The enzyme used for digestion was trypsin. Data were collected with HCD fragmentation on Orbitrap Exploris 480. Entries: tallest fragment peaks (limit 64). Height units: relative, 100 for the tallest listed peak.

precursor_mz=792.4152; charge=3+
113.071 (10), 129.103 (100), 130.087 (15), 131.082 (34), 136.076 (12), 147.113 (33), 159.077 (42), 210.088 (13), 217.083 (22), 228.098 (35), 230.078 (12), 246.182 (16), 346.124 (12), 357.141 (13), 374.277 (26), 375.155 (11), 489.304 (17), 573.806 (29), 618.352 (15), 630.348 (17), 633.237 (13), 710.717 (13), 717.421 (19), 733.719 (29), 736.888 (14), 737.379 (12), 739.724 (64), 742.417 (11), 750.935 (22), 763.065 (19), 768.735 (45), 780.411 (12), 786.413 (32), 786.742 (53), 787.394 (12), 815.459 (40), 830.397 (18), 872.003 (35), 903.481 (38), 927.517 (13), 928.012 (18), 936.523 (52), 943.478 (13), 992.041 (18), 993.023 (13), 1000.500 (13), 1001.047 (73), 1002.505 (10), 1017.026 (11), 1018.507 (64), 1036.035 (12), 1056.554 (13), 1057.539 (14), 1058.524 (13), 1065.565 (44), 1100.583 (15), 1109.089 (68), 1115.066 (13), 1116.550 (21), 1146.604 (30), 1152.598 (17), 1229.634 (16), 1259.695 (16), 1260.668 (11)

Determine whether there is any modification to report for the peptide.
Nope.

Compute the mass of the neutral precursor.
2374.224 Da. Working: subtract the proton mass 1.00728 from the m/z, then multiply by 3.

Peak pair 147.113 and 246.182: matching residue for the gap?
Difference 99.069, in line with valine (V) (residue mass 99.068).

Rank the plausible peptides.
ASSEEEIEKILKDGEVEDKVK
P(correct): 99%

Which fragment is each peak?
129.103 y(1)-H2O, 130.087 y(1)-NH3, 131.082 a(2), 147.113 y(1), 159.077 b(2), 217.083 internal SE, 228.098 b(3)-H2O, 246.182 y(2), 346.124 internal SEE, 357.141 b(4)-H2O, 374.277 y(3), 375.155 b(4), 489.304 y(4), 573.806 y(10)^2+, 618.352 y(5), 630.348 y(11)^2+, 633.237 b(6), 710.717 y(18)^3+, 717.421 y(6), 736.888 b(13)^2+, 739.724 y(19)^3+, 742.417 y(13)-NH3^2+, 750.935 y(13)^2+, 768.735 y(20)^3+, 786.413 parent-H2O^3+, 786.742 parent-NH3^3+, 815.459 y(14)^2+, 872.003 y(15)^2+, 903.481 y(8), 927.517 y(16)-H2O^2+, 928.012 y(16)-NH3^2+, 936.523 y(16)^2+, 992.041 y(17)-H2O^2+, 1000.500 y(9)-H2O, 1001.047 y(17)^2+, 1018.507 y(9), 1056.554 y(18)-H2O^2+, 1065.565 y(18)^2+, 1109.089 y(19)^2+, 1115.066 b(20)^2+, 1116.550 b(10), 1146.604 y(10), 1152.598 y(20)^2+, 1229.634 b(11), 1259.695 y(11)